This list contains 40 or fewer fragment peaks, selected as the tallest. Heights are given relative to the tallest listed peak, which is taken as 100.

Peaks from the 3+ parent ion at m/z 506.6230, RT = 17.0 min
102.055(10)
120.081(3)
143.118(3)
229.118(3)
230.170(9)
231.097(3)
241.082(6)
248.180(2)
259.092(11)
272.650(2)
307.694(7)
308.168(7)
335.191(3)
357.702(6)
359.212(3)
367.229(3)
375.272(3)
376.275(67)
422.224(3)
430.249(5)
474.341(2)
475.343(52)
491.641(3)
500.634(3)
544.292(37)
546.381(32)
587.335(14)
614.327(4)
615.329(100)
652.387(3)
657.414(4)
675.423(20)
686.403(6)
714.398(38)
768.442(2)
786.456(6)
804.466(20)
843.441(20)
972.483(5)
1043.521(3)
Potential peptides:
1. (+229.16)-EANAVEEAVK(+229.16) (prob. 0.99)
Calculated mass: 1516.8503 Da
Bond coverage: 9 of 9
Source protein: 3-isopropylmalate dehydrogenase (CTHT_0023800, G0S522)
Residues: 1111-1120
Precursor neutral mass: 1516.847 Da
Marked peaks:
102.055(10) imm E
120.081(3) unknown
143.118(3) unknown
229.118(3) internal VE
230.170(9) whole tag
231.097(3) internal EE-CO
241.082(6) internal EE-H2O
248.180(2) unknown
259.092(11) internal EE
272.650(2) unknown
307.694(7) unknown
308.168(7) unknown
335.191(3) unknown
357.702(6) unknown
359.212(3) b1
367.229(3) unknown
375.272(3) unknown
376.275(67) y1
422.224(3) unknown
430.249(5) b2
474.341(2) unknown
475.343(52) y2
491.641(3) unknown
500.634(3) unknown
544.292(37) b3
546.381(32) y3
587.335(14) a4
614.327(4) unknown
615.329(100) b4
652.387(3) unknown
657.414(4) y4-H2O
675.423(20) y4
686.403(6) a5
714.398(38) b5
768.442(2) unknown
786.456(6) y5-H2O
804.466(20) y5
843.441(20) b6
972.483(5) b7
1043.521(3) b8

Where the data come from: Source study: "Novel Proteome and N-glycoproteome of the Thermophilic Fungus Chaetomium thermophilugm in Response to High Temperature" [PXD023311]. The sample was obtained from Thermochaetoides thermophila. Sample conditions: strain: CGMCC 3.17990; material: mycelium; medium: CCM medium; time: 3 days growth; temperature: 30, 50 and 55 °C mixed in one TMT set; fraction: 1. The peptides come from proteins digested with trypsin. The instrument in this experiment was Q Exactive Plus; ions were fragmented by HCD.